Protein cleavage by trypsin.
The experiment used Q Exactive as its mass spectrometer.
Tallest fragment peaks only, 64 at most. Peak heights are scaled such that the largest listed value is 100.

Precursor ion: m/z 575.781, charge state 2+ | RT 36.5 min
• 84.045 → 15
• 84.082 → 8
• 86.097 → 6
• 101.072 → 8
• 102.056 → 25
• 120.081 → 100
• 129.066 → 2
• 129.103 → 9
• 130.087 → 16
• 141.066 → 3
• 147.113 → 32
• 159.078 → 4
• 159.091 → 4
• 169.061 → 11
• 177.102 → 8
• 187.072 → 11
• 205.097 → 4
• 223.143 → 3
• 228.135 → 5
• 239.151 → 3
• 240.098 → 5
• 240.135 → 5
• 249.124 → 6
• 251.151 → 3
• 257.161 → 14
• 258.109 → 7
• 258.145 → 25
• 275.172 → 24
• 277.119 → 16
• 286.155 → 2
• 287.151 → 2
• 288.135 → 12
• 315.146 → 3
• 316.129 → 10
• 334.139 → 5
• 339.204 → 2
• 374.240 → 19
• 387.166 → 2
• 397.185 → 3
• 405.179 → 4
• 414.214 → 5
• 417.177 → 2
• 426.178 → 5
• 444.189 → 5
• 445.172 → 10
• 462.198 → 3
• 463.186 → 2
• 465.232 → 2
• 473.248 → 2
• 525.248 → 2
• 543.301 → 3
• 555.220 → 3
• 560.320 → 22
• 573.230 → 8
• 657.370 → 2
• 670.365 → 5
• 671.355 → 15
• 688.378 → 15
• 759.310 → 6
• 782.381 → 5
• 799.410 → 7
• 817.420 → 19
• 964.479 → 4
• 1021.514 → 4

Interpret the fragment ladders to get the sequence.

Precursor m/z 575.781 at 2+ works out to 1149.547 Da neutral mass.

y ladder (C-terminus first), start = water + proton (19.018):
y1 147.113: +128.095 = K
y2 275.172: +128.059 = Q
y3 374.240: +99.068 = V
y4 560.320: +186.080 = W
y5 688.378: +128.058 = Q
y6 817.420: +129.042 = E
y8 1021.514: +204.094 = a gap (could be F + G, in either order)
Delta (MH+ - last y): 129.04 = E

Here is the b series, read from the N-terminus and starting from a proton (1.007):
b ion 187.072: +186.065 = a gap (could be W, or A + D, or E + G, in either order)
b ion 334.139: +147.067 = F
b ion 463.186: +129.047 = E

Across the two ladders, b 187.072 to the complement of y 1021.514: 57.02 = G

The sequence assigned to this spectrum is EGFEQWVQK, and its computed mass is 1149.545 Da.

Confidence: near certain, 99%
Identified fragments:
84.045	Imm-E-H2O
84.082	Imm-K-NH3
101.072	Imm-Q
102.056	a(1)
120.081	Imm-F
129.103	y(1)-H2O
130.087	y(1)-NH3
147.113	y(1)
159.078	a(2)
159.091	Imm-W
169.061	b(2)-H2O
177.102	GF-CO internal
187.072	b(2)
205.097	GF internal
228.135	VQ internal
240.098	EQ-H2O internal
249.124	FE-CO internal
257.161	y(2)-H2O
258.109	EQ internal
258.145	y(2)-NH3
275.172	y(2)
277.119	FE internal
286.155	WV internal
287.151	QW-CO internal
315.146	QW internal
316.129	b(3)-H2O
334.139	b(3)
374.240	y(3)
387.166	FEQ-H2O internal
405.179	FEQ internal
414.214	QWV internal
426.178	EQW-H2O internal
444.189	EQW internal
445.172	b(4)-H2O
462.198	GFEQ internal
463.186	b(4)
560.320	y(4)
573.230	b(5)-H2O
671.355	y(5)-NH3
688.378	y(5)
759.310	b(6)-H2O
799.410	y(6)-H2O
817.420	y(6)
1021.514	y(8)